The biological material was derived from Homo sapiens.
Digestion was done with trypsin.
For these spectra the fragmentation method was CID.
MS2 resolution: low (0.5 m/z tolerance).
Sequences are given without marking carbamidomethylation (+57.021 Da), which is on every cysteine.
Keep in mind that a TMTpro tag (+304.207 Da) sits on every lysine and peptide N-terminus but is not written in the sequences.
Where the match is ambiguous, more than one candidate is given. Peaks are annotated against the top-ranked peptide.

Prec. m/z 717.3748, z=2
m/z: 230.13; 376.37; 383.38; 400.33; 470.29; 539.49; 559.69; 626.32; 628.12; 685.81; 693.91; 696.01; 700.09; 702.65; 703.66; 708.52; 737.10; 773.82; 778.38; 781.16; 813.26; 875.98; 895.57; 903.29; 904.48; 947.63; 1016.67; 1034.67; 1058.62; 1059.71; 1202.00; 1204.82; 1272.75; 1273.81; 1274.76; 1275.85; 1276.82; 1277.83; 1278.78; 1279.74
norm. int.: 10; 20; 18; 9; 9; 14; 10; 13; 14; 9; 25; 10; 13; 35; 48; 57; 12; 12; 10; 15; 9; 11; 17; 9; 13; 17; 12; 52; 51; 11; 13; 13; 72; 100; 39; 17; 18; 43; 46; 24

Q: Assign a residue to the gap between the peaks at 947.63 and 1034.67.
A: The observed gap, 87.04, agrees with the residue mass of serine (S), 87.03.

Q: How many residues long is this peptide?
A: Number of residues: 10.

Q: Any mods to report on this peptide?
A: Negative.

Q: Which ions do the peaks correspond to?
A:
b1+: 376.37
y3-NH3+: 383.38
y3+: 400.33
y4-NH3+: 470.29
b2+: 539.49
p-H2O++: 708.52
y8+: 895.57
b6+: 947.63
b7-H2O+: 1016.67
b7+: 1034.67
y9+: 1058.62
y9+ isotope: 1059.71

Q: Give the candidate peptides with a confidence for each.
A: AYSYSASPQR, probability 99%

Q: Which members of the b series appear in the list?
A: b1, b2, b6 and b7.

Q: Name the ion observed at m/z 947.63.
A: That's b6+ at m/z 947.63, in other words the first 6 residues (AYSYSA), charge 1+.

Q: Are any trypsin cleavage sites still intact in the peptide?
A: It has none.